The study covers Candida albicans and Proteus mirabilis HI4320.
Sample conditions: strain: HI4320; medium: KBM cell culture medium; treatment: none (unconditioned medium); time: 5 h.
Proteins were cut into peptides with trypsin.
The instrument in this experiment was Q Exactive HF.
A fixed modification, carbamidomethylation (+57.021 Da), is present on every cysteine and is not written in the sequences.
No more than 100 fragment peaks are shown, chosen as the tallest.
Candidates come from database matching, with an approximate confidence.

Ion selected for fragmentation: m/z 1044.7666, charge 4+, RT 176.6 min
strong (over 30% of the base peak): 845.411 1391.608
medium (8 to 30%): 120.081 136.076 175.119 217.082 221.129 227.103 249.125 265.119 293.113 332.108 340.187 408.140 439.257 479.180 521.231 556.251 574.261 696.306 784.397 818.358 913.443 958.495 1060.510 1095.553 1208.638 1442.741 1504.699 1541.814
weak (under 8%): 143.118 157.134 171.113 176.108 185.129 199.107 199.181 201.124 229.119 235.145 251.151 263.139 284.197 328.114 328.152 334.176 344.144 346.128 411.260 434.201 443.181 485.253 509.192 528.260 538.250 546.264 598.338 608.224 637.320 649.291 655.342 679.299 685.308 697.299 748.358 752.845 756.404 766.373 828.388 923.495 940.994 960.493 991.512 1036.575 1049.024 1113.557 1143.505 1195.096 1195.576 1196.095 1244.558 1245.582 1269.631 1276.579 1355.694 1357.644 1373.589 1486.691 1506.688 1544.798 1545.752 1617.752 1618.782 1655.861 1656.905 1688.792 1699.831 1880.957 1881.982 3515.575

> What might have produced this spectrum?
FTTSHPIEFTDDIIAVYEDTPELVSFLHLPVQSGSDR [firm]

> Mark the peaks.
175.12,y1
434.20,y4
521.23,y5
649.29,y6
748.36,y7
845.41,y8
958.50,y9
1095.55,y10
1208.64,y11
1355.69,y12
1442.74,y13
1541.81,y14
1880.96,y17
940.99,y17++
991.51,y18++
1049.02,y19++
1113.56,y20++
1195.10,y21++
249.13,b2
574.26,b5
784.40,b7
913.44,b8
1060.51,b9
1276.58,b11
1391.61,b12
696.31,b12++
1504.70,b13
752.85,b13++
1688.79,b15
828.39,y8-NH3
556.25,b5-H2O
1373.59,b12-H2O
1486.69,b13-H2O
221.13,a2
546.26,a5
756.40,a7
143.12,internal AV-CO
157.13,internal IA-CO
171.11,internal AV
185.13,internal IA
199.11,internal TP
201.12,internal DI-CO
217.08,internal TD
227.10,internal PE
229.12,internal DI
235.15,internal VY-CO
251.15,internal LH
263.14,internal VY
265.12,internal YE-CO
284.20,internal IAV
293.11,internal YE
328.15,internal TPE
332.11,internal TDD
334.18,internal AVY
340.19,internal PIE
344.14,internal DDI
408.14,internal YED
439.26,internal PELV
479.18,internal FTDD
485.25,internal SFLH
509.19,internal YEDT
120.08,imm(F)
136.08,imm(Y)

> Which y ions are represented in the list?
y1, y4, y5, y6, y7, y8, y9, y10, y11, y12, y13, y14, y17, y18, y19, y20 and y21.

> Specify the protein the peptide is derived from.
tRNA-2-methylthio-N(6)-dimethylallyladenosine synthase (miaB, B4EV28, Proteus mirabilis), residues 238 to 274.